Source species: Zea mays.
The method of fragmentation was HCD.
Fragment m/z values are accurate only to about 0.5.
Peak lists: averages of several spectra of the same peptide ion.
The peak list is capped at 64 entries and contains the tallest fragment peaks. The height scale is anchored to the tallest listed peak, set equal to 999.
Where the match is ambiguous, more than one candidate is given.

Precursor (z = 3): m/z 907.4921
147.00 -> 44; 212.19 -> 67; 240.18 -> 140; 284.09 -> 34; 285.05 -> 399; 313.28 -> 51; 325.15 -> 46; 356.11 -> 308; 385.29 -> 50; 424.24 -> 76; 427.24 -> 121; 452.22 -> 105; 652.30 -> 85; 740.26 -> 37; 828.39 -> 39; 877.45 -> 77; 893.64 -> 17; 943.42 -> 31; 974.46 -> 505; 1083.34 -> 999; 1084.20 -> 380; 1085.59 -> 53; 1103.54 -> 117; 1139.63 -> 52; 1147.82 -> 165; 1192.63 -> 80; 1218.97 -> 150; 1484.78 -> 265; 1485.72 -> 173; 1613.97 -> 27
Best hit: AAAAAAEPALGLTKPNAVEPPQVTFSAK (good)
Modified residues: none | Chemical formula: C122H198N32O38 | Explained intensity: 76% | Bond coverage: 11 of 27 | Order taken from the database: P8-K14, P15-V18, P21-Q22, V23-T24, F25-A27
Fragment assignments: 147.00 -> y1, 285.05 -> b4, 356.11 -> b5, 427.24 -> b6, 452.22 -> y4, 652.30 -> y6, 877.45 -> y8, 974.46 -> y9, 1083.34 -> y21^2+, 1085.59 -> y10-H2O, 1103.54 -> y10, 1147.82 -> y22^2+, 1218.97 -> y24^2+, 1484.78 -> y14, 1485.72 -> y14 isotope